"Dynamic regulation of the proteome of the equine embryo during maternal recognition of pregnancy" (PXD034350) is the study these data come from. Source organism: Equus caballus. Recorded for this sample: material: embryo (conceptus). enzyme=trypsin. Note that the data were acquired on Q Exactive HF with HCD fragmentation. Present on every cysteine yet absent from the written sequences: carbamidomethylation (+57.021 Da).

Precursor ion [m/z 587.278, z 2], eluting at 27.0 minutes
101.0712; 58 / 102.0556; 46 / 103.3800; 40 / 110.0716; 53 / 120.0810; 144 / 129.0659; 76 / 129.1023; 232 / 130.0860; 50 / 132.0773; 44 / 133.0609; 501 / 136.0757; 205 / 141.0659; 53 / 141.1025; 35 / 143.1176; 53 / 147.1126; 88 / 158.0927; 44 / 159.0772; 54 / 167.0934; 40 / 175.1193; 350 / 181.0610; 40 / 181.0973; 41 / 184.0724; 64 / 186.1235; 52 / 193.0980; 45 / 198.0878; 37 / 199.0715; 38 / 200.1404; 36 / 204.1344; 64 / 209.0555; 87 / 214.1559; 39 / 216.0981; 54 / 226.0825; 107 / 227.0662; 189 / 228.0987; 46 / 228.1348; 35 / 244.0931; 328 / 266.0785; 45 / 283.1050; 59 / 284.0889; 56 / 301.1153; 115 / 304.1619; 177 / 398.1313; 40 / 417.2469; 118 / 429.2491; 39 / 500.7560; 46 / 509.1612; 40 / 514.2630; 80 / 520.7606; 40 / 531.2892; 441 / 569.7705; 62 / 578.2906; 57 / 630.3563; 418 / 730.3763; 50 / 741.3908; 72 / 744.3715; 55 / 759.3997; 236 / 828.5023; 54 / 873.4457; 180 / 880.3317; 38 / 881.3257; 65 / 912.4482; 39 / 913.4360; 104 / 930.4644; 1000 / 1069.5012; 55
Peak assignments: 175.1193 -> y1 +R, 304.1619 -> y2 +E, 417.2469 -> y3 +I, 531.2892 -> y4 +N, 630.3563 -> y5 +V, 759.3997 -> y6 +E, 873.4457 -> y7 +N, 930.4644 -> y8 +G, 244.0931 -> b2 +DQ, 301.1153 -> b3 +G, 158.0927 -> y1-NH3, 514.2630 -> y4-NH3, 741.3908 -> y6-H2O, 912.4482 -> y8-H2O, 913.4360 -> y8-NH3, 520.7606 -> y9-H2O^2+, 226.0825 -> b2-H2O, 227.0662 -> b2-NH3, 283.1050 -> b3-H2O, 284.0889 -> b3-NH3, 398.1313 -> b4-NH3, 216.0981 -> a2, 200.1404 -> int. NI-CO, 228.1348 -> int. NI, 101.0712 -> imm(Q), 102.0556 -> imm(E)
Leading candidate: DQGNEVNIER 99%
Chemical formula: C46H76N16O20; Bonds covered: 8 of 9; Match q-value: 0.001; Protein match: Beta-1,4-galactosyltransferase (B4GALT4, A0A3Q2H9P1); Location: 292-301; Taxon: Equus caballus; Observed mass: 1172.541 Da